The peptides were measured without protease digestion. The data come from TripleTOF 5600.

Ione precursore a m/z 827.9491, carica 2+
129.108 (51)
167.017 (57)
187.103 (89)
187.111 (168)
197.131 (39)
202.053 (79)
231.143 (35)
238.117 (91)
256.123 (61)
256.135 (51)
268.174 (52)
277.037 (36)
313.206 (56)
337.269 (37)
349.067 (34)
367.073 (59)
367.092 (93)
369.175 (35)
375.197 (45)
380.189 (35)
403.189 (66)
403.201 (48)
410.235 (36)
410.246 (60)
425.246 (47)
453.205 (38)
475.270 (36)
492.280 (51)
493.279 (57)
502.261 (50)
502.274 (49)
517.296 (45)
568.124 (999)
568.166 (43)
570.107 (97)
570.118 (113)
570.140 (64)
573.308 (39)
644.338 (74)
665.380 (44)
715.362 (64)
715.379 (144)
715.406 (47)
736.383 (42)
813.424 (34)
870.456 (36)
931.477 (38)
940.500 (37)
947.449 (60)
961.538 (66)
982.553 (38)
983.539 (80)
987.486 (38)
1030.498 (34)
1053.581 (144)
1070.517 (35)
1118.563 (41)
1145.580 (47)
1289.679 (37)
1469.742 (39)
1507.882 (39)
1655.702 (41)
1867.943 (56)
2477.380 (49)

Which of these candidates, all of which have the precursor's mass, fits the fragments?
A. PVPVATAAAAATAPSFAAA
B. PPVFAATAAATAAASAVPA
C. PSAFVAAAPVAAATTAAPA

Answer: C
b and y ions matched: 1 for A, 1 for B and 10 for C.

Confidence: 0.99
Identified fragments:
187.111,y2+
715.379,b8+
1053.581,b12+
238.117,b3-H2O+
644.338,b7+
256.135,b3+
502.261,b5+
403.201,b4+
573.308,b6+
982.553,b11+
940.500,y11+